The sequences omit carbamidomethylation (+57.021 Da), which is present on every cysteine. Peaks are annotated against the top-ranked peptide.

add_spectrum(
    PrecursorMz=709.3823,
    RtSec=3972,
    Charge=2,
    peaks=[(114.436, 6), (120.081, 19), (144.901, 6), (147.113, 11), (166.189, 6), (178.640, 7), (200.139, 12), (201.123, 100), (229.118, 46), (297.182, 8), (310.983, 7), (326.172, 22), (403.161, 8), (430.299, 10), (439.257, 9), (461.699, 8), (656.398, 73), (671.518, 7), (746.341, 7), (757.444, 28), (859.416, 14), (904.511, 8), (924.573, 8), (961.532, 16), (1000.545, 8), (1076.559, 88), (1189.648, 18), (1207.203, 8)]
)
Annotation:
- F immonium, 120.08
- y1, 147.11
- y2-H2O, 200.14
- a2, 201.12
- b2, 229.12
- internal-PEV, 326.17
- y4, 430.30
- internal-PEVL, 439.26
- y6, 656.40
- y7, 757.44
- b8, 859.42
- y8, 904.51
- y9, 961.53
- y10, 1076.56
- y11, 1189.65
Best hit: N[Deamidated]ILN[Deamidated]GFTPEVLAK
Probability correct: 0.95
Calculated mass: 1416.7500 Da
Cleavages seen: 9 of 12
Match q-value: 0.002
Observed mass: 1416.750 Da
Order not fixed by the main ion series: N1-I2, V10-A12

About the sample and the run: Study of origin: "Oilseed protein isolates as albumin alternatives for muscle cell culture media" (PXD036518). The enzyme used for digestion was trypsin. Instrument: Orbitrap Exploris 480, HCD.